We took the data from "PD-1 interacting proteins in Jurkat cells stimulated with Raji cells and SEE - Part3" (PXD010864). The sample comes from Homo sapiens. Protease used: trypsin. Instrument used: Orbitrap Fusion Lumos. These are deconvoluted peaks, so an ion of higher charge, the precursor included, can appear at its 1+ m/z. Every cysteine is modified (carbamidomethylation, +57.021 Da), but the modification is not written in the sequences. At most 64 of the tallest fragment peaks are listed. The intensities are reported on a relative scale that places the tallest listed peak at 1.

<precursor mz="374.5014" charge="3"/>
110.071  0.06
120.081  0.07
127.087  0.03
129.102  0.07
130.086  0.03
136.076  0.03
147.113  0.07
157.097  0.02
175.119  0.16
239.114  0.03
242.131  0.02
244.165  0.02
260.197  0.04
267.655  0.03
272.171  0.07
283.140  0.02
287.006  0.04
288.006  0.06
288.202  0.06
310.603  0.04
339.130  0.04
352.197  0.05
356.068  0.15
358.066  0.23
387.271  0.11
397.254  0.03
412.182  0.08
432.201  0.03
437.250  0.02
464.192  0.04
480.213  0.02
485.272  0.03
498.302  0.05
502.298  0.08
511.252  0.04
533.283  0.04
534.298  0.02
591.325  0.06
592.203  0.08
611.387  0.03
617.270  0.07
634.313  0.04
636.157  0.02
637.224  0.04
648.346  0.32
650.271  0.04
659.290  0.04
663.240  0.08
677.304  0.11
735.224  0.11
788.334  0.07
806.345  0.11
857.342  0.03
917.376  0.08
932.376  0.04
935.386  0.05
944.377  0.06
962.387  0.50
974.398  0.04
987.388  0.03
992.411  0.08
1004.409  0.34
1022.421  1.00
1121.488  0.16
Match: VSEEHDVLR plus a calcium ion in place of two protons (+37.947 Da), site not determined
ID confidence: 90%
Other contenders: -
From protein: Hematopoietic lineage cell-specific protein (HCLS1, P14317)
Residues: 61-69
Organism: Homo sapiens
Neutral mass: 1120.482 Da
Peak assignments: 175.119 is y1 +R; 288.202 is y2 +L; 387.271 is y3 +V; 502.298 is y4 +D; 806.345 is y6 +E[Cation:Ca]H; 935.386 is y7 +E; 1022.421 is y8 +S; 310.603 is b5++; 735.224 is b6 +D; 485.272 is y4-NH3; 788.334 is y6-H2O; 917.376 is y7-H2O; 1004.409 is y8-H2O; 1121.488 is parent; 110.071 is imm(H)